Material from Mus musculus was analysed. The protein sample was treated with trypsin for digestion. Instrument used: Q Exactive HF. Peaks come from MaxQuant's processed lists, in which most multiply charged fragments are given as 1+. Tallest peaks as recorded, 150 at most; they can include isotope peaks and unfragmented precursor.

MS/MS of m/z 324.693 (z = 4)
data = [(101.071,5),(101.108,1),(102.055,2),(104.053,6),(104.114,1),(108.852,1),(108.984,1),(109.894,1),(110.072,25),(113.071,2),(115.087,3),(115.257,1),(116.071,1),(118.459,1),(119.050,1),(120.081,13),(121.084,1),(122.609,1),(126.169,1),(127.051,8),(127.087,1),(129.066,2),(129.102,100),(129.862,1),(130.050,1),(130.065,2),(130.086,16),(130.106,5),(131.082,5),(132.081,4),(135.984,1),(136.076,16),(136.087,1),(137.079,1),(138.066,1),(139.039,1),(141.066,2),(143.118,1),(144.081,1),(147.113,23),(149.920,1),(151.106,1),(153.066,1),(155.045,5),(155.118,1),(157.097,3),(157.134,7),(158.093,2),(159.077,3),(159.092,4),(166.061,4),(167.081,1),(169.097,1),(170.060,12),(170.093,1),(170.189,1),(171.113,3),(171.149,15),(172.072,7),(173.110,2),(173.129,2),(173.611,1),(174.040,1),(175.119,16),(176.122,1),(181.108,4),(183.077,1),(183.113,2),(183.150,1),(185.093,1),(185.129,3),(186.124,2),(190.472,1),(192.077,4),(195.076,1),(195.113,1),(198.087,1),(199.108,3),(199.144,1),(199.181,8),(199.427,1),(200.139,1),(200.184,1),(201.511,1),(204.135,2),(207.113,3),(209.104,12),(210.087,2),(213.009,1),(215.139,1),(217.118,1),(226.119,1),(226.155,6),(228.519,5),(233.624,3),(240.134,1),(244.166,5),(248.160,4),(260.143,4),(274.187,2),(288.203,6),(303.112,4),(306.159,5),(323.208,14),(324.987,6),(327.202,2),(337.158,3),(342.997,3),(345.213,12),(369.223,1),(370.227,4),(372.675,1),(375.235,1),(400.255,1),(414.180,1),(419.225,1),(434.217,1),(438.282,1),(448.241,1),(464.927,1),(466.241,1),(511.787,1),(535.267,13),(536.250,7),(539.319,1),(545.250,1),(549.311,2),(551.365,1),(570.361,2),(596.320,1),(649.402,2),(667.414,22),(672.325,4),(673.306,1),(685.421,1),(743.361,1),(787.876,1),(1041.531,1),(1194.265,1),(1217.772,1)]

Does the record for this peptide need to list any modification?
No.

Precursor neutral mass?
From (m/z − 1.00728) × 4 we get 1294.743 Da.

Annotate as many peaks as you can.
- 147.113: y1 +K
- 248.160: y2 +T
- 345.213: y3 +P
- 173.110: y3²⁺
- 570.361: y5 +PK
- 667.414: y6 +P
- 549.311: y10²⁺
- 199.144: b2 +VV
- 129.102: y1-H2O
- 130.086: y1-NH3
- 116.071: y2-NH3²⁺
- 327.202: y3-H2O
- 649.402: y6-H2O
- 171.149: a2
- 303.112: internal-GNM
- 323.208: internal-KPP
- 101.108: Imm-K
- 104.053: Imm-M
- 173.611: y3²⁺ iso1

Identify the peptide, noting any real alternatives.
VVGNMKPPKPTK
Probability correct: 0.99
Not ruled out: nothing close

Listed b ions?
b2.

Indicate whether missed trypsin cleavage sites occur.
Missed sites: 0.

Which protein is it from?
Transcriptional repressor CTCF (Ctcf, Q61164), residues 245 to 256.